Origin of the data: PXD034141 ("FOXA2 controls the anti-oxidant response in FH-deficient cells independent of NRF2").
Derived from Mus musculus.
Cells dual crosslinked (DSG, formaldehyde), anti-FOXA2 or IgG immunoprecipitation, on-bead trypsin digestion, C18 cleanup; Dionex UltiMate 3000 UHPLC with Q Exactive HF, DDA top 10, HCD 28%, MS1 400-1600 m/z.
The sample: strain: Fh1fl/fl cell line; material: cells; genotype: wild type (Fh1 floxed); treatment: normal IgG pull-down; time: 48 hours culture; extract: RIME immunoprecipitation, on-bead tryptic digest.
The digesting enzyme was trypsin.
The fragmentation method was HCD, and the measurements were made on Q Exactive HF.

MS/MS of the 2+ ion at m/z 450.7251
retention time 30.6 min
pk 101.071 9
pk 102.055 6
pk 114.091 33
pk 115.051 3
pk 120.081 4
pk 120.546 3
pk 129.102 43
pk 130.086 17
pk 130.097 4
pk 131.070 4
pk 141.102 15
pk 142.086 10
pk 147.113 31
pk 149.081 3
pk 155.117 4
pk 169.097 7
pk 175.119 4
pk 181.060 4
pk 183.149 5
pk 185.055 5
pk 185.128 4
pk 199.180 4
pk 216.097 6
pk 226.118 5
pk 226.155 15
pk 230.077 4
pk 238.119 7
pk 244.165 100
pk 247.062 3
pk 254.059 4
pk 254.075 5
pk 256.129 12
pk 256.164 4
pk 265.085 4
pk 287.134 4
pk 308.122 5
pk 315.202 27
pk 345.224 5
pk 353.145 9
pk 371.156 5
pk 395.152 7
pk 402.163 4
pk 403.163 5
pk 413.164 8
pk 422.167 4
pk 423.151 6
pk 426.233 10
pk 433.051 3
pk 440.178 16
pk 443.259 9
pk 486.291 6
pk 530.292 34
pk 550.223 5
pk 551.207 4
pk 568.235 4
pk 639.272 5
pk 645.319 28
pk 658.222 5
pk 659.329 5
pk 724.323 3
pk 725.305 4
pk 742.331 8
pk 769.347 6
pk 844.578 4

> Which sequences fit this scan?
(+27.99)-LNDSQAPK [0.90]

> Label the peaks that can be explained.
[(101.071, "Imm-Q"), (114.091, "a1"), (129.102, "y1-18"), (130.086, "y1-17"), (141.102, "internal AP-28"), (142.086, "b1"), (147.113, "y1"), (169.097, "internal AP"), (216.097, "internal SQ"), (226.155, "y2-18"), (230.077, "internal ND"), (238.119, "b2-18"), (244.165, "y2"), (256.129, "b2"), (287.134, "internal SQA"), (315.202, "y3"), (353.145, "b3-18"), (371.156, "b3"), (402.163, "internal DSQA"), (426.233, "y4-17"), (440.178, "b4-18"), (443.259, "y4"), (530.292, "y5"), (568.235, "b5-18"), (639.272, "b6-18"), (645.319, "y6"), (742.331, "y7-17")]